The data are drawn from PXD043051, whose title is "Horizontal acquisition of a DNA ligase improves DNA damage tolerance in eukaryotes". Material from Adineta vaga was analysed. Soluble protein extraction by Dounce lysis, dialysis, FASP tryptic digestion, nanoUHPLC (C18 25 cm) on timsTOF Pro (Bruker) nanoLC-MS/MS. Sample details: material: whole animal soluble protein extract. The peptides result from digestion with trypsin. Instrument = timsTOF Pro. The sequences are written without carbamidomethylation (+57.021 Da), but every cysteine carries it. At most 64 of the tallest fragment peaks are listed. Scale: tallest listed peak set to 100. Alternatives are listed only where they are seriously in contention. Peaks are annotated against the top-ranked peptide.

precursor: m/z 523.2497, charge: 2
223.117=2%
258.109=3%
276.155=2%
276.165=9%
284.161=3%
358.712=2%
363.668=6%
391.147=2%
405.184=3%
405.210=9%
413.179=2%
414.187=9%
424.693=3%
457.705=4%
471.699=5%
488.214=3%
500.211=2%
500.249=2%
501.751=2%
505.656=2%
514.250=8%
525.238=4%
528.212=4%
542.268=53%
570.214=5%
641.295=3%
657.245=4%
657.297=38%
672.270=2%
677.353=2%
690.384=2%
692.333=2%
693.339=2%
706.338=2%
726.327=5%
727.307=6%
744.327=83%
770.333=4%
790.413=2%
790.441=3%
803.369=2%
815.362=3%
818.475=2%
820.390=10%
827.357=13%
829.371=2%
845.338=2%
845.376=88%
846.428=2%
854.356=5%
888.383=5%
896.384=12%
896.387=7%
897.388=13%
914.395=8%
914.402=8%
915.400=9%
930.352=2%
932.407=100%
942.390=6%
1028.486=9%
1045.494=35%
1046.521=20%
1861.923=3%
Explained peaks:
y2 276.165
y3 405.210
y4 542.268
y5 657.297
y6 744.327
y7 845.376
y8 932.407
b6 641.295
b7 770.333
y4-NH3 525.238
y6-NH3 727.307
y7-H2O 2+ 414.187
y8-H2O 914.395
y8-H2O 2+ 457.705
b3-H2O 284.161
p-H2O 2+ 514.250
p 1045.494
internal STSD 391.147
y8-H2O isotope 915.400
Candidates, best first:
#1 LSTSDHETR: confident
Formula: C41H68N14O18 | Theoretical neutral mass: 1044.4836 Da | Error: +1.2 ppm | Explained intensity: 71% | Bonds covered: 7 of 8 | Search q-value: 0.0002 | Observed mass: 1044.485 Da | Order taken from the database: T8-R9